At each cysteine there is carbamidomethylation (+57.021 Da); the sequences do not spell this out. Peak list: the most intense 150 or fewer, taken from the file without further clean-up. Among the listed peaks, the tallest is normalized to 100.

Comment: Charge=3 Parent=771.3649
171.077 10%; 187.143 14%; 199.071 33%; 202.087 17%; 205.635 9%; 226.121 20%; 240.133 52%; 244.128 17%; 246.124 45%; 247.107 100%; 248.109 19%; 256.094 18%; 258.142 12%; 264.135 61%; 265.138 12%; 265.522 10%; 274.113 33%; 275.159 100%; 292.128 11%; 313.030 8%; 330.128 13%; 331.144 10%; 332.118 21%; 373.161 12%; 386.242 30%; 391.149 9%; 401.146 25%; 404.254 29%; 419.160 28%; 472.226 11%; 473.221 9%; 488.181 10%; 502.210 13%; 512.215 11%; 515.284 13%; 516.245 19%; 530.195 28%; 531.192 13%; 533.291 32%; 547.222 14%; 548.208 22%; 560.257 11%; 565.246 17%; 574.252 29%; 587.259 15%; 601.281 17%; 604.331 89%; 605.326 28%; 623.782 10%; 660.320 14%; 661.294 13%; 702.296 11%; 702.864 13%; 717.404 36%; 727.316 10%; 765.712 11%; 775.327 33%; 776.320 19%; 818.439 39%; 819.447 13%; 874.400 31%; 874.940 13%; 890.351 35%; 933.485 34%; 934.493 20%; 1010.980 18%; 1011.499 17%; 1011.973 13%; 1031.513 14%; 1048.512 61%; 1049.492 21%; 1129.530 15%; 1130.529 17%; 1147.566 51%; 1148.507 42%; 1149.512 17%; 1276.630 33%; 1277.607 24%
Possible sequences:
#1 QYGSELDDKEVDDTIAEEKK [high]
Mods: none
Theoretical neutral mass: 2311.0703 Da
Source protein: Foldase protein PrsA (prsA, Q04KU8)
Protein positions: 69-88
Fragment annotation:
244.128,internal-DK
258.142,y4-H2O^2
264.135,a2
265.138,a2 13C
274.113,b2-H2O
292.128,b2
330.128,internal-VDD
331.144,b3-H2O
332.118,b3-NH3
386.242,y3-H2O
404.254,y3
419.160,b4-NH3
515.284,y4-H2O
516.245,y9-NH3^2
533.291,y4
547.222,b5-H2O
548.208,b5-NH3
574.252,b10-H2O^2
604.331,y5
623.782,b11-H2O^2
661.294,b6-NH3
702.864,y12^2
717.404,y6
775.327,b7-H2O
776.320,b7-NH3
890.351,b8-H2O
933.485,y8
934.493,y8 13C
1010.980,y18^2
1048.512,y9
1147.566,y10
1276.630,y11

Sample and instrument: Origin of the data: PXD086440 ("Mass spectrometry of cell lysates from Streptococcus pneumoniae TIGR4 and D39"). Species listed for the study: Streptococcus pneumoniae TIGR4 and Streptococcus pneumoniae D39. Filtered lysates separated on Superdex 75 SEC; fractions 4-5 concentrated (10 kDa cutoff), run on 12% SDS-PAGE, Coomassie-stained bands excised and trypsin-digested; LC-MS/MS on Q Exactive HF. Sample details: strain: TIGR4; genotype: wild type; material: cell lysate; extract: size-exclusion fractions 4-5, >10 kDa, SDS-PAGE band. Proteolytic enzyme: trypsin. What were the spectra measured on? Q Exactive HF.